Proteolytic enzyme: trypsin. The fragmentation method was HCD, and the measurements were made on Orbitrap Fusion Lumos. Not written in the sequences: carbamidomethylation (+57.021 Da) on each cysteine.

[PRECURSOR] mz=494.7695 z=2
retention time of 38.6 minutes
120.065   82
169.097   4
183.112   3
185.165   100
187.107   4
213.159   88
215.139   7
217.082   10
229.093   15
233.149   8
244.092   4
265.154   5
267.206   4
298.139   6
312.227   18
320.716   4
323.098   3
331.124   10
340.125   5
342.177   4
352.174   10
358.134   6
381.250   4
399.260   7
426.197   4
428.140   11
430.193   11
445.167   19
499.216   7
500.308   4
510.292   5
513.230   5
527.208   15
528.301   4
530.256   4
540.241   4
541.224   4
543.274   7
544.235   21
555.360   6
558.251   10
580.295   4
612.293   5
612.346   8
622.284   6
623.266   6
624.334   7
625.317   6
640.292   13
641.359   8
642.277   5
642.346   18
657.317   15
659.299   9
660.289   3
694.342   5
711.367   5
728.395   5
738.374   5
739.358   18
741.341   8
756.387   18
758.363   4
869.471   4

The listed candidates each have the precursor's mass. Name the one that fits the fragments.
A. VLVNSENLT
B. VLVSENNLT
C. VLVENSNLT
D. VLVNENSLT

Candidate B. The counts of b and y ions that match are 7 for A, 9 for B, 7 for C and 6 for D.

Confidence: 99%
Fragment assignments:
* 120.065 = y1
* 169.097 = int VS-H2O
* 185.165 = a2
* 187.107 = int VS
* 213.159 = b2
* 215.139 = y2-H2O
* 217.082 = int SE
* 229.093 = int NN
* 233.149 = y2
* 244.092 = int EN
* 312.227 = b3
* 331.124 = int SEN
* 340.125 = int ENN-H2O
* 342.177 = int NNL
* 358.134 = int ENN
* 381.250 = b4-H2O
* 399.260 = b4
* 430.193 = int VSEN
* 445.167 = int SENN
* 500.308 = a5
* 510.292 = b5-H2O
* 528.301 = b5
* 624.334 = b6-H2O
* 625.317 = b6-NH3
* 642.346 = b6
* 659.299 = y6-H2O
* 660.289 = y6-NH3
* 728.395 = a7
* 738.374 = b7-H2O
* 739.358 = b7-NH3
* 756.387 = b7
* 758.363 = y7-H2O
* 869.471 = b8